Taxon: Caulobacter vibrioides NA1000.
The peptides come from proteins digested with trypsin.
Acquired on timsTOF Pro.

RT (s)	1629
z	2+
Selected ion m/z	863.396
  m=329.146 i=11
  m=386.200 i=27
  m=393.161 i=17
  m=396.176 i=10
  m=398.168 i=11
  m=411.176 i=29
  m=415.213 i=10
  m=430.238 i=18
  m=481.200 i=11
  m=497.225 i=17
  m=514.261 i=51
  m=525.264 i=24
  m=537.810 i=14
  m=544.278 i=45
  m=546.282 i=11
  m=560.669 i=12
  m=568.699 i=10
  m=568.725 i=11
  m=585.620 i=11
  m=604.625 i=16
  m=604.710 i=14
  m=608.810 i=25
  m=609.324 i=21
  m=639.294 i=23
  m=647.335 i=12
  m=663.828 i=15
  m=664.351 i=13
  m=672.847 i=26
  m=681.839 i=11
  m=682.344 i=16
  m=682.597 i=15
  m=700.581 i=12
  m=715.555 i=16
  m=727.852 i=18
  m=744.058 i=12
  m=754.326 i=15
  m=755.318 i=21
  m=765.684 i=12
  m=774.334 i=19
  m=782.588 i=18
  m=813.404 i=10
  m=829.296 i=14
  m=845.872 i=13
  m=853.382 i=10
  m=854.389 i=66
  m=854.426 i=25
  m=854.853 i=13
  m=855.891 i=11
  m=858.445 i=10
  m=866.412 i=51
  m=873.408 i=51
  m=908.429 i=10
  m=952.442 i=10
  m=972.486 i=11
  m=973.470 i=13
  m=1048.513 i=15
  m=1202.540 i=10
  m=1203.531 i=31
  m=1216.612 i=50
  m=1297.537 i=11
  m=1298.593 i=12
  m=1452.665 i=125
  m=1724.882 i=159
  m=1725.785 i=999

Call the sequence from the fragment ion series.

The precursor ion at m/z 863.396 carries charge 2+, so its neutral mass is 1724.777 Da.

We read the y series from the C-terminus, starting from water plus a proton (19.018):
y ion 430.238: +411.220 = residues left unassigned
y ion 544.278: +114.040 = N
y ion 774.334: +230.056 = tentatively D + D
y ion 873.408: +99.074 = V
y ion 972.486: +99.078 = V
y ion 1202.540: +230.054 = tentatively D + D
y ion 1452.665: +250.125 = a gap (could be H + L/I, in either order)
MH+ exceeds the last y ion by 273.12, corresponding to a gap (could be C(+57.02) + L/I, or S + W, in either order)

b series, reading in from the N-terminus, initial value a proton (1.007):
b ion 411.176: +410.169 = residues left unassigned
b ion 639.294: +228.118 = a gap (could be D + L/I, or E + V, in either order)
b ion 754.326: +115.032 = D
b ion 853.382: +99.056 = V
b ion 952.442: +99.060 = V

b 411.176 plus y 1452.665 differs from the neutral mass plus two protons by 137.05 = H
b 411.176 plus y 1202.540 differs from the neutral mass plus two protons by 113.08 = L/I
b 639.294 plus y 1202.540 differs from the neutral mass plus two protons by 115.04 = D

Combined: [gap 273.12]HLDDVV[gap 230.056]N[gap 411.220]. These steps give only the mass of each gap. L is written for L/I.

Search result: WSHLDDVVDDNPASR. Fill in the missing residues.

- WS: calculated 273.111, observed 273.12
- DD: calculated 230.054, observed 230.056
- PASR: calculated 411.223, observed 411.220
Total: 1724.775 Da calculated, 1724.777 Da from the precursor.

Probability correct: 99%
Interpreted peaks: 393.161 is b3-H2O; 411.176 is b3; 430.238 is y4; 544.278 is y5; 639.294 is b5; 754.326 is b6; 774.334 is y7; 853.382 is b7; 854.389 is precursor-H2O^2; 873.408 is y8; 952.442 is b8; 972.486 is y9; 1202.540 is y11; 1298.593 is y12-NH3; 1452.665 is y13; 1725.785 is precursor